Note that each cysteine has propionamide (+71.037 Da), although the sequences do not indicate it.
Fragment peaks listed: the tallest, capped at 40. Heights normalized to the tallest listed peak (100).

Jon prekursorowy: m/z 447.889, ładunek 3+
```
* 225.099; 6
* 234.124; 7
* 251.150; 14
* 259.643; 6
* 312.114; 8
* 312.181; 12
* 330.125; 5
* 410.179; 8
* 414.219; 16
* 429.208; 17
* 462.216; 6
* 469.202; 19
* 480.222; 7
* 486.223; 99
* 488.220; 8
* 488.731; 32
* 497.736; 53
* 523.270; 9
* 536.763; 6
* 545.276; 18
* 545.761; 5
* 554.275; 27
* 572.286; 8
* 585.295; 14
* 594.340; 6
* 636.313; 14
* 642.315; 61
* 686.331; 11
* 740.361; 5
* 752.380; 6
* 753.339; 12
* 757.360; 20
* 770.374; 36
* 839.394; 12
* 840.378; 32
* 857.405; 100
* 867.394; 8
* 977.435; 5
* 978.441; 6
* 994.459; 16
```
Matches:
  AYIHSQGVCHR | 99%
Modifications: only the fixed ones; Chemical formula: C57H88N20O16S; Calculated mass: 1340.6408 Da; Explained intensity: 85%; Bonds covered: 8 of 10; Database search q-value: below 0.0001; Source protein: Glycogen synthase kinase-3 alpha (GSK3A, P49840); Protein's organism: Homo sapiens; Order not shown by the fragments: A1-Y2, H10-R11
Peaks accounted for: 312.181 [y2]; 486.223 [y3]; 585.295 [y4]; 642.315 [y5]; 770.374 [y6]; 857.405 [y7]; 429.208 [y7²⁺]; 994.459 [y8]; 497.736 [y8²⁺]; 554.275 [y9²⁺]; 572.286 [b5]; 757.360 [b7]; 469.202 [y3-NH3]; 753.339 [y6-NH3]; 840.378 [y7-NH3]; 977.435 [y8-NH3]; 488.731 [y8-H2O²⁺]; 545.276 [y9-H2O²⁺]; 545.761 [y9-NH3²⁺]; 234.124 [b4-H2O²⁺]; 839.394 [b8-NH3]; 225.099 [int HS]; 251.150 [int IH]; 312.114 [int CH]; 410.179 [int HSQG]; 978.441 [y8-NH3 M+1]

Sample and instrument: Organism(s): Homo sapiens. Conditions of this sample: material: cerebral cortex; clinical group: chronic traumatic encephalopathy; extract: sarkosyl-insoluble fraction. Enzyme: trypsin. For these measurements the instrument was timsTOF Pro.